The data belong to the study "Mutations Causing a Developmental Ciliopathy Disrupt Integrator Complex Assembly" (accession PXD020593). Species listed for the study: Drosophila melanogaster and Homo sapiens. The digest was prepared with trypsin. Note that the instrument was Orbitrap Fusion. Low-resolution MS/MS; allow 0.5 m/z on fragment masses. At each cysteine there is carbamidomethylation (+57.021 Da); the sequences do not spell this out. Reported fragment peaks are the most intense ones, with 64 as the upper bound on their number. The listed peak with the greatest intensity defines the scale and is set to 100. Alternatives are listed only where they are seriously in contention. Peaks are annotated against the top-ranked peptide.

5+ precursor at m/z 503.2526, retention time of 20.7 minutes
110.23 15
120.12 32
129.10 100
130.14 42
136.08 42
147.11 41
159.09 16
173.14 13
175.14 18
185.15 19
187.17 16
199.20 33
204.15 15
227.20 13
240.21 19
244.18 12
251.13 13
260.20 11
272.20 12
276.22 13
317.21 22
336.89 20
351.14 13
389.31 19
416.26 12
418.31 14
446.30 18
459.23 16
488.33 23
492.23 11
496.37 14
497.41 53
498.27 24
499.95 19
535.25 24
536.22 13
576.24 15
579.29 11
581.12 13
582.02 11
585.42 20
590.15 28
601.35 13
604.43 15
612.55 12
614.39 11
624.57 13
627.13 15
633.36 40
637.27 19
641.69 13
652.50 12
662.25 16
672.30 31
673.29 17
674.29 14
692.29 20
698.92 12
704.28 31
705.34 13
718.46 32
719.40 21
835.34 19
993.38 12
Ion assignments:
129.10 → y1-H2O+ or b2++
497.41 → y9++
136.08 → imm Y
147.11 → y1+
633.36 → y17+++
718.46 → y13++
120.12 → imm F
672.30 → y6+
704.28 → b12++
590.15 → y16+++
535.25 → y5+
336.89 → y6++
499.95 → precursor-H2O^5
835.34 → y7+
673.29 → y6+ iso1
662.25 → y12++
604.43 → y11++
110.23 → imm H
418.31 → y7++
993.38 → y9+
260.20 → y2+
ID: QKEETEGFKIDTLGTYHGMSLK
Match confidence: secure, 99%
Modified residues: none
Molecular formula: C110H174N28O37S
Precursor mass error: -2.0 ppm
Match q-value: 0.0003
Source protein: Hyrax (hyx, Q9VHI1)
Protein positions: 301-322
Protein's organism: Drosophila melanogaster
Observed mass: 2511.227 Da